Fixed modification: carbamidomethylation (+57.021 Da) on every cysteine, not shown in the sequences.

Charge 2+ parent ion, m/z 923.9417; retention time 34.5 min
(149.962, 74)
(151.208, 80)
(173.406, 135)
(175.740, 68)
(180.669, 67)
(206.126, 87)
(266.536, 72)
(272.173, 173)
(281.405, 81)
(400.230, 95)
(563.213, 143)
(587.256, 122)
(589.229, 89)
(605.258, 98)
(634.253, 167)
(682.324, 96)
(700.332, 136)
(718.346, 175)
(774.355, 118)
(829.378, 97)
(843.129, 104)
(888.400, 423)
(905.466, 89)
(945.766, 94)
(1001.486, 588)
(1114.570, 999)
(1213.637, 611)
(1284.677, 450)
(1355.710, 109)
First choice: FDDNAAVLINDQMQPR - 99%
Modified residues: none; Chemical formula: C78H123N23O27S; Calculated mass: 1845.8679 Da; Precursor error: +0.5 ppm; Bonds covered: 9 of 15; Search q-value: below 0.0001; From protein: Large ribosomal subunit protein uL14 (rplN, A0A0D8FYR2); Taxon: Ferrimicrobium acidiphilum; Observed mass: 1845.869 Da; Residues the ladder does not order: F1-N4, D11-M13, P15-R16
Annotation:
* 272.173 = y2
* 400.230 = y3
* 563.213 = b5
* 634.253 = b6
* 774.355 = y6
* 829.378 = b8-NH3
* 888.400 = y7
* 1001.486 = y8
* 1114.570 = y9
* 1213.637 = y10
* 1284.677 = y11
* 1355.710 = y12

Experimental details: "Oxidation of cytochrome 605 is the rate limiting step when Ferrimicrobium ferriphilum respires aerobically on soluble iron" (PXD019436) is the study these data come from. Material from Ferrimicrobium acidiphilum DSM 19497 was analysed. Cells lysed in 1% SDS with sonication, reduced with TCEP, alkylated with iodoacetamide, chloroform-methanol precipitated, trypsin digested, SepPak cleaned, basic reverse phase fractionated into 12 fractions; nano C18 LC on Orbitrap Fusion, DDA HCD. The sample was digested using trypsin. Instrument = Orbitrap Fusion; fragmentation = HCD.